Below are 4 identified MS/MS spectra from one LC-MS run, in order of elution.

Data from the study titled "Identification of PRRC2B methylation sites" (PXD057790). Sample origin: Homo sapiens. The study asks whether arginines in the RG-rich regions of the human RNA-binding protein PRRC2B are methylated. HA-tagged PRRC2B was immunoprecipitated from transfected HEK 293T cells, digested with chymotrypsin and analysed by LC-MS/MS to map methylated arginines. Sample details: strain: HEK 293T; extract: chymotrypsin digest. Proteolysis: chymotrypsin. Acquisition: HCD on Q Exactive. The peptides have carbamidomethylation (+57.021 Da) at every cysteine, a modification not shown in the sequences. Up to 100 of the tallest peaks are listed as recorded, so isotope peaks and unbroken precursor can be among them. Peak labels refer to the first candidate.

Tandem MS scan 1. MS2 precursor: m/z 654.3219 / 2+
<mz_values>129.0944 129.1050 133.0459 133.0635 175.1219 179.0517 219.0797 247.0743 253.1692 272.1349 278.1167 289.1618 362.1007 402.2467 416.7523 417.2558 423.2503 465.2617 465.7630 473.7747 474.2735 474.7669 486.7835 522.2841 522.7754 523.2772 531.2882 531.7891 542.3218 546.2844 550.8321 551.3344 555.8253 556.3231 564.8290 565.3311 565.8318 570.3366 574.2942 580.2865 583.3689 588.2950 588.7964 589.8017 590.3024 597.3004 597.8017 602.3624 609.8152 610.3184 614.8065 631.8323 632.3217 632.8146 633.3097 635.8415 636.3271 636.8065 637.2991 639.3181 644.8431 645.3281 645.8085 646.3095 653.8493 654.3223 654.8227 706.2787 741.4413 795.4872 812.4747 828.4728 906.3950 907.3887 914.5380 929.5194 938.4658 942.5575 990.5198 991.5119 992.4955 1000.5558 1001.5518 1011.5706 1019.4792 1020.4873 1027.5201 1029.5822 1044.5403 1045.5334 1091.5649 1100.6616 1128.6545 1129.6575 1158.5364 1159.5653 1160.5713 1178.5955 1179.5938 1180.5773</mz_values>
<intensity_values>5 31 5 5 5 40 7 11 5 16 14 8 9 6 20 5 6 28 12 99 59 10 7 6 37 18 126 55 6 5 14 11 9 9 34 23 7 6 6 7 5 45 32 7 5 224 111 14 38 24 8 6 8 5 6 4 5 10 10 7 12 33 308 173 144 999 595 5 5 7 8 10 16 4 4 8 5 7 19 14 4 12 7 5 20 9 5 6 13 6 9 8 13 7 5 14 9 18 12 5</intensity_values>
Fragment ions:
289.16,y2 +RN
402.25,y3 +I
602.36,y5 +SI
423.25,y7^2 +SR
473.77,y8^2 +T
531.29,y9^2 +D
247.07,b2 +MD
362.10,b3 +D
706.28,b6 +TSR
906.40,b8 +SI
1019.48,b9 +I
588.30,b10^2 +R
272.13,y2-NH3
741.44,y6-NH3
828.47,y7-NH3
929.52,y8-NH3
465.26,y8-NH3^2
1044.54,y9-NH3
522.28,y9-H2O^2
522.78,y9-NH3^2
1159.57,y10-NH3
580.29,y10-NH3^2
219.08,a2
645.81,parent-NH3^2
654.32,parent^2
465.76,y8-NH3^2 M+1
474.27,y8^2 M+1
523.28,y9-NH3^2 M+1
531.79,y9^2 M+1
588.80,b10^2 M+1
646.31,parent-NH3^2 M+1
654.82,parent^2 M+1
1020.49,b9 M+1
1160.57,y10-NH3 M+1
Top candidate: MDDTSRSIIRN - 0.99
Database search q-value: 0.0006
From protein: Small ribosomal subunit protein eS28 (RPS28, P62857)
Location: 35-45
Stretches of unproven order: M1-D2, S5-R6, S7-I8

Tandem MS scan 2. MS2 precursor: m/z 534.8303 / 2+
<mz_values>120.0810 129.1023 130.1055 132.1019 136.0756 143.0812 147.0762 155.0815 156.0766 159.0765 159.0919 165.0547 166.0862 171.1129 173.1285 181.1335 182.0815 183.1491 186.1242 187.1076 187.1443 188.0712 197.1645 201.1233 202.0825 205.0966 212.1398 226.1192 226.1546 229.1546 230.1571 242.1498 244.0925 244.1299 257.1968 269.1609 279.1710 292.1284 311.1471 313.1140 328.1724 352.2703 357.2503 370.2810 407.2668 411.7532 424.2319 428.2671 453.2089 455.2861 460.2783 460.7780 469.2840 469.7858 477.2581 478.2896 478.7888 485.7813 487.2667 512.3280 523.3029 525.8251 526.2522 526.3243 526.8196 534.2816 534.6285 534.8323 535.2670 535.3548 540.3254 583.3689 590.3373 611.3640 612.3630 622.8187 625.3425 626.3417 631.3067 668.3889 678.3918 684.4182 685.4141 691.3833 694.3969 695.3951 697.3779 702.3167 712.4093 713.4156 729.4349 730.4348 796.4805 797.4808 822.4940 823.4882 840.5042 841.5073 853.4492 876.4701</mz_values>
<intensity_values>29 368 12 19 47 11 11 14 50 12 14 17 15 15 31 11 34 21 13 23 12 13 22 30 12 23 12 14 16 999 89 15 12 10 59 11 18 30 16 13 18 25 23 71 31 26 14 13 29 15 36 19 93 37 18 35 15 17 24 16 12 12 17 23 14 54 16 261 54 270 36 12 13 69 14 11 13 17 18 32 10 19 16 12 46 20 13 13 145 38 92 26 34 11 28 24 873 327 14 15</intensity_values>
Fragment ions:
132.10,y1 +L
229.15,y2 +P
357.25,y3 +K
328.17,b3 +NGR
540.33,b5 +IV
611.36,b6 +A
712.41,b7 +T
840.50,b8 +K
469.28,b9^2 +P
311.15,b3-NH3
424.23,b4-NH3
523.30,b5-NH3
694.40,b7-H2O
822.49,b8-H2O
411.75,b8-H2O^2
460.28,b9-H2O^2
512.33,a5
583.37,a6
684.42,a7
525.83,parent-H2O^2
534.83,parent^2
171.11,VA internal
226.15,KP internal
230.16,y2 M+1
460.78,b9-H2O^2 M+1
469.79,b9^2 M+1
612.36,b6 M+1
695.40,b7-H2O M+1
713.42,b7 M+1
841.51,b8 M+1
Top candidate: NGRIVATKPL - 0.99
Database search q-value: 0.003
Stretches of unproven order: N1-R3, I4-V5

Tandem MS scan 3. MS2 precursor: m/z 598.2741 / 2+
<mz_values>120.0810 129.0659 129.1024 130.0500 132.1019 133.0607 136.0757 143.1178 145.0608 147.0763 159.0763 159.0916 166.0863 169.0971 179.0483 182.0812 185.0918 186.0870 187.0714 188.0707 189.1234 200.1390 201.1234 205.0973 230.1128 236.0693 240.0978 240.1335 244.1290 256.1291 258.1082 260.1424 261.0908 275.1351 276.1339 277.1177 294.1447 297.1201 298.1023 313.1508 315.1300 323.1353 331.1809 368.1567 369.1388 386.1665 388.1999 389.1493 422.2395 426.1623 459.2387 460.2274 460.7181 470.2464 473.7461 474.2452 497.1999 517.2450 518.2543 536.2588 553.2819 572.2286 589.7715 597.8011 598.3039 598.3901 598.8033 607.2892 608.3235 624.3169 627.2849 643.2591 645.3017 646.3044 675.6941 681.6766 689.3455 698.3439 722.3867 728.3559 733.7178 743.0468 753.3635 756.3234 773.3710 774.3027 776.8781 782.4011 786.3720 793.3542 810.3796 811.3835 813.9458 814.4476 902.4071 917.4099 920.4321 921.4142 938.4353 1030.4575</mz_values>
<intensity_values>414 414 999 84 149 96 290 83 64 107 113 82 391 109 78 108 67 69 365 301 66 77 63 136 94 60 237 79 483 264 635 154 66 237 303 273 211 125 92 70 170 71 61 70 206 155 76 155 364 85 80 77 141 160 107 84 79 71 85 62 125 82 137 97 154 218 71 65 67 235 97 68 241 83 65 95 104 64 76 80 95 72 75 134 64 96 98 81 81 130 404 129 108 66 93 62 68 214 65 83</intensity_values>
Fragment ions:
166.09,y1 +F
294.14,y2 +Q
422.24,y3 +K
553.28,y4 +M
624.32,y5 +A
753.36,y6 +E
810.38,y7 +G
938.44,y8 +Q
129.07,b2 +AG
258.11,b3 +E
386.17,b4 +Q
572.23,b6 +GE
643.26,b7 +A
774.30,b8 +M
902.41,b9 +K
1030.46,b10 +Q
276.13,y2-H2O
277.12,y2-NH3
536.26,y4-NH3
607.29,y5-NH3
793.35,y7-NH3
920.43,y8-H2O
921.41,y8-NH3
460.72,y8-H2O^2
240.10,b3-H2O
368.16,b4-H2O
369.14,b4-NH3
426.16,b5-NH3
230.11,a3
297.12,GEQ-H2O internal
315.13,GEQ internal
331.18,AMK internal
388.20,MKQ internal
389.15,GEAM internal
459.24,AMKQ internal
120.08,imm F
811.38,y7 M+1
Top candidate: AGEQGEAMKQF - 0.99
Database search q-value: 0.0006
From protein: Protein PRRC2B (PRRC2B, Q5JSZ5)
Location: 1522-1532
Stretches of unproven order: A1-G2

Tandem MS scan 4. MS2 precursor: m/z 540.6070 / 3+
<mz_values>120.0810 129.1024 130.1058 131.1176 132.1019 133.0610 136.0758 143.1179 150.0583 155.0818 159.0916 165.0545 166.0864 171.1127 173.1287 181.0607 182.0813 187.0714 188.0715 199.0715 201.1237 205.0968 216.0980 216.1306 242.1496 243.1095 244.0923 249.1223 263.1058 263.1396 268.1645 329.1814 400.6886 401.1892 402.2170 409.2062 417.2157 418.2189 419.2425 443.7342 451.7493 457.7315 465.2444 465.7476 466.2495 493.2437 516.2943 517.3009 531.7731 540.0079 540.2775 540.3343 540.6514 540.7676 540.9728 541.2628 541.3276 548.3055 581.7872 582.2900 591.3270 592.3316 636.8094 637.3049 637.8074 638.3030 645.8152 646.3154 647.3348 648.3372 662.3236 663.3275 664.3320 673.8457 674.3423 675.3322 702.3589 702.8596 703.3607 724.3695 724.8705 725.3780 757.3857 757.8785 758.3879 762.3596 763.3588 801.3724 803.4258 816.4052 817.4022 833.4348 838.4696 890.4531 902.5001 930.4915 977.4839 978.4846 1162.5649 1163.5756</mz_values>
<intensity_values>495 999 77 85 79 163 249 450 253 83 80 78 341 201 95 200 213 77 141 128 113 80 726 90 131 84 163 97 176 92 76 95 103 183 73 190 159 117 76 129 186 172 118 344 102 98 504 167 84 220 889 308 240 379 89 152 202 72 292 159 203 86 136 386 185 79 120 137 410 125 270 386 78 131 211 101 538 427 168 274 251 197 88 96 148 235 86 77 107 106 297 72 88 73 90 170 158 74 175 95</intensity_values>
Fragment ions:
166.09,y1 +F
419.24,y3 +PR
516.29,y4 +P
647.33,y5 +M
762.36,y6 +D
890.45,y7 +K
977.48,y8 +S
1162.56,y10 +GQ
581.79,y10^2
645.82,y11^2 +Q
702.36,y12^2 +L
216.10,b2 +SQ
329.18,b3 +L
402.22,y3-NH3
636.81,y11-H2O^2
637.30,y11-NH3^2
757.39,y13-H2O^2
757.88,y13-NH3^2
199.07,b2-NH3
120.08,imm F
517.30,y4 M+1
582.29,y10^2 M+1
637.81,y11-NH3^2 M+1
638.30,y11-NH3^2 M+2
646.32,y11^2 M+1
648.34,y5 M+1
702.86,y12^2 M+1
703.36,y12^2 M+2
763.36,y6 M+1
978.48,y8 M+1
1163.58,y10 M+1
Top candidate: SQLQGQSKDMPPRF as its M+1 isotope - 0.99
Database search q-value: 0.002
From protein: Eukaryotic translation initiation factor 4 gamma 2 (EIF4G2, P78344)
Location: 448-461
Stretches of unproven order: S1-Q2, G5-Q6, P12-R13